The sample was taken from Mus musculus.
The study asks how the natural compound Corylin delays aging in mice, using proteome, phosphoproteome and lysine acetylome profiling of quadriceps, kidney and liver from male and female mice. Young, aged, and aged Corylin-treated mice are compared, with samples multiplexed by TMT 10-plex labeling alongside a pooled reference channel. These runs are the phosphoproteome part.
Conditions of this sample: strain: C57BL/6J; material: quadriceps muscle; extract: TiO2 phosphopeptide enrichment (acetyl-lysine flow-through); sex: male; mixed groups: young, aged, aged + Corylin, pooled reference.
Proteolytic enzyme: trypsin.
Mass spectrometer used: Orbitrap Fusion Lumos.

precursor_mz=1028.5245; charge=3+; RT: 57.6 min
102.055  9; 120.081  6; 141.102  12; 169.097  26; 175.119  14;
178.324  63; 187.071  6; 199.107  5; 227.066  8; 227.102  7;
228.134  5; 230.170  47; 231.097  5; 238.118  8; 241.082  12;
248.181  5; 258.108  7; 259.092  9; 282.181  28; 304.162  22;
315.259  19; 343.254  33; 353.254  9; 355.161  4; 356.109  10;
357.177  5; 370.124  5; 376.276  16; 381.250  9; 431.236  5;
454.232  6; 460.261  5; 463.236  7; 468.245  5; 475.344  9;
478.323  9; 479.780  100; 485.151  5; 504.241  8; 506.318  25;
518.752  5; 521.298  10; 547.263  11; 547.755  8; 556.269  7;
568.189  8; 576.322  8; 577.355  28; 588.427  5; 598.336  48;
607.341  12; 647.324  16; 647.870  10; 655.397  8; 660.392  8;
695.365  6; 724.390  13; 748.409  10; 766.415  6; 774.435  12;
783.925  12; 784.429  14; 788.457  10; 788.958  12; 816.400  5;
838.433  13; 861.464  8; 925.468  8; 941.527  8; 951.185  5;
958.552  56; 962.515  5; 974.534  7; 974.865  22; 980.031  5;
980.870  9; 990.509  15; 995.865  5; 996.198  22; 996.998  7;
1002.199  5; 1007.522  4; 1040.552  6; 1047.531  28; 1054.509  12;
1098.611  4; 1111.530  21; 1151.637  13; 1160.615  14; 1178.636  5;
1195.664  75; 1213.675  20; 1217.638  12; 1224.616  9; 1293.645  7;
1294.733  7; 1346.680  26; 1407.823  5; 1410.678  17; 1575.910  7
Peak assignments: 175.12 is y1, 304.16 is y2, 504.24 is y4, 958.55 is y6, 479.78 is y6²⁺, 1293.65 is y9, 647.32 is y9²⁺, 343.25 is b1, 506.32 is b2, 577.36 is b3, 724.39 is b4, 838.43 is b5, 925.47 is b6, 1054.51 is b7, 1111.53 is b8, 1224.62 is b9, 1410.68 is b11, 941.53 is y6-NH3, 521.30 is y7-H3PO4²⁺, 1098.61 is y8-H3PO4, 1195.66 is y9-H3PO4, 598.34 is y9-H3PO4²⁺, 1294.73 is y10-H3PO4, 647.87 is y10-H3PO4²⁺, 1407.82 is y11-H3PO4, 1575.91 is y13-H3PO4, 788.46 is y13-H3PO4²⁺, 660.39 is b4-CH4SO, 774.44 is b5-CH4SO, 861.46 is b6-CH4SO, 990.51 is b7-CH4SO, 1047.53 is b8-CH4SO, 1160.62 is b9-CH4SO, 1217.64 is b10-CH4SO, 1346.68 is b11-CH4SO, 315.26 is a1, 478.32 is a2, 995.87 is precursor-H3PO4³⁺, 141.10 is int(PA-CO), 169.10 is int(PA), 187.07 is int(EG), 199.11 is int(EP-CO), 227.10 is int(EP), 228.13 is int(GLG), 231.10 is int(EE-CO), 241.08 is int(EE-H2O), 259.09 is int(EE), 282.18 is int(PAL), 355.16 is int(GEPA), 357.18 is int(EGLG), 381.25 is int(PALV), 655.40 is int(PK[+229.1629]AE), 102.06 is Imm-E, 230.17 is tag ion, 788.96 is y13-H3PO4²⁺ isotope
Rank 1: [+229.1629]-IYAM[+15.9949]NSEGLGEPALVPGT[+79.9663]PK[+229.1629]AEER, probability 99%
Molecular formula: C126[13C]8H218N31[15N]2O45PS | Share of listed intensity explained: 69% | Bonds covered: 15 of 23 | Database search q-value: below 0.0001 | Protein match: Titin (Ttn, A2ASS6) | Taxon: Mus musculus | Observed mass: 3082.552 Da